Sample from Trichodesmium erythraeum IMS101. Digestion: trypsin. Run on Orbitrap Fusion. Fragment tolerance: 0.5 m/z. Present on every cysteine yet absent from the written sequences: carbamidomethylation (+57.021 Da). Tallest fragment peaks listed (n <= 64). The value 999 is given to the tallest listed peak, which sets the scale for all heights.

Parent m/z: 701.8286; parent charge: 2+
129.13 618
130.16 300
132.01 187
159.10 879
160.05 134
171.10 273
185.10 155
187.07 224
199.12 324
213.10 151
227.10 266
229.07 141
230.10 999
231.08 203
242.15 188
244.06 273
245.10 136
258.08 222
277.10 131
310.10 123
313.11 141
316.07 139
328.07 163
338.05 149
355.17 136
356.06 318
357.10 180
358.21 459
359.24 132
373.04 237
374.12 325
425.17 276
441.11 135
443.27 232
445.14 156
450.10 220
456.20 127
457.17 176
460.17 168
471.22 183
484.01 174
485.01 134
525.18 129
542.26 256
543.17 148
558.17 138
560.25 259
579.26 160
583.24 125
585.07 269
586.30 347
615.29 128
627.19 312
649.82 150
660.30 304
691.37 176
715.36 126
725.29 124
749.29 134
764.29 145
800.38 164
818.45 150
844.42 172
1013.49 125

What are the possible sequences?
WGESVEEDLKPN - 99%

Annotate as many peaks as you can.
213.10 y2-NH3
230.10 y2
244.06 b2
355.17 b3-H2O
358.21 y3
359.24 y3 13C
373.04 b3
460.17 b4
471.22 y4
586.30 y5
715.36 y6
844.42 y7
1013.49 y9-NH3

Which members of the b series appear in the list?
b2, b3 and b4.

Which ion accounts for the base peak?
The signal at m/z 230.10 corresponds to y2, namely the last 2 residues (PN), charge 1+.

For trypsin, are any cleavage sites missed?
None were missed.

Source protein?
Peptidase-like (Tery_1974, Q113U9), residues 472 to 483 (other genes whose proteins hold it: 1).